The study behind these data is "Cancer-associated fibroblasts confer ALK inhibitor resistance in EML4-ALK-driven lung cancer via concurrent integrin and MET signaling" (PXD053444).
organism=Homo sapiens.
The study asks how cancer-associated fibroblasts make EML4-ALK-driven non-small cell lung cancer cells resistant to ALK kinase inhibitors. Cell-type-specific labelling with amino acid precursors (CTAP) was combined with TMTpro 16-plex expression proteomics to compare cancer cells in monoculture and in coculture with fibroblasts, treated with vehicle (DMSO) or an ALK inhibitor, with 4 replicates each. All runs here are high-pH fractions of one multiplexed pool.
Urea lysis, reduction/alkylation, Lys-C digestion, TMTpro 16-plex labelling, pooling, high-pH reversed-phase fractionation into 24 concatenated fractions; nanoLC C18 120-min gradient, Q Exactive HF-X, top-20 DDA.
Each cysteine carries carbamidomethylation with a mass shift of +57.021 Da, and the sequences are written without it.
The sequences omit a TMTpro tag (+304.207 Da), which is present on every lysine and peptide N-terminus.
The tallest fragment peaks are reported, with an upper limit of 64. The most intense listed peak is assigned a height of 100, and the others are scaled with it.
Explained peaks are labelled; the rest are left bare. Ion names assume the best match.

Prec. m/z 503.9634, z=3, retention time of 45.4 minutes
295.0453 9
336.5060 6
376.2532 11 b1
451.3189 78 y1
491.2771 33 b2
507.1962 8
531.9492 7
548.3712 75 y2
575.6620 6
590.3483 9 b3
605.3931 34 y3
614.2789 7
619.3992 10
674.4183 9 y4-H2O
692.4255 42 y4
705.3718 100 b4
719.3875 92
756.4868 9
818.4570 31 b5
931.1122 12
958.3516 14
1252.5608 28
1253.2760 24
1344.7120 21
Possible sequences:
1. ADVDISGPK - fairly confident
Modifications: only the fixed ones; Molecular formula: C54[13C]14H114N12[15N]4O21; Mass error: -0.8 ppm; Matched intensity: 63%; Backbone bonds with an ion: 8 of 8; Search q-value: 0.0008; From protein: Neuroblast differentiation-associated protein AHNAK (AHNAK, Q09666); Observed mass: 1508.868 Da